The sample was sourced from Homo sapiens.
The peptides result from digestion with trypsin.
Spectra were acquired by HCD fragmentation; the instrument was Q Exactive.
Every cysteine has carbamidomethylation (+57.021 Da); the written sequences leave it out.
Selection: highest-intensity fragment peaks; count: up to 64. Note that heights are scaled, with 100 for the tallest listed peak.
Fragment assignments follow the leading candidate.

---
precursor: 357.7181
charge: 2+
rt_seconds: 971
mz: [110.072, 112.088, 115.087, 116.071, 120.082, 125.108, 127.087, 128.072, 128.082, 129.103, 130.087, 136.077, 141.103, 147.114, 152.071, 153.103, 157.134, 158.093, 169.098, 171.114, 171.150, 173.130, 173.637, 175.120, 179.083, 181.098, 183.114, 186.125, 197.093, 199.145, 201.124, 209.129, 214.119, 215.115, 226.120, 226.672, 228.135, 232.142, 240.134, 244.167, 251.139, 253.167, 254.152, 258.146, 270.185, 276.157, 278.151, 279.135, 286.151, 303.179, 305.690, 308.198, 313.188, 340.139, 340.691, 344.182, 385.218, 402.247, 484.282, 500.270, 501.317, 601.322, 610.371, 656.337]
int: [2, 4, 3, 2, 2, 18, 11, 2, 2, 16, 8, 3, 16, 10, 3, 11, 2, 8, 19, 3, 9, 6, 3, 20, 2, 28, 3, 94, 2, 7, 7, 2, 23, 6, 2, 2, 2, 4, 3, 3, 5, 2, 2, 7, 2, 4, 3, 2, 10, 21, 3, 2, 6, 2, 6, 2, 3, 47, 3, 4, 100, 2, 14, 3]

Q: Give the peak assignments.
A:
* 175.120 = y(1)
* 232.142 = y(2)
* 303.179 = y(3)
* 402.247 = y(4)
* 501.317 = y(5)
* 214.119 = b(2)
* 313.188 = b(3)
* 158.093 = y(1)-NH3
* 215.115 = y(2)-NH3
* 286.151 = y(3)-NH3
* 385.218 = y(4)-NH3
* 197.093 = b(2)-NH3
* 186.125 = a(2)
* 171.114 = internal VA
* 171.150 = internal VV-CO
* 199.145 = internal VV
* 228.135 = internal VAG
* 112.088 = imm R-NH3

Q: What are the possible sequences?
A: NVVVAGR (confident, 99%)

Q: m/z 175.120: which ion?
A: The signal at m/z 175.120 corresponds to y(1), namely the last residue (R), charge 1+.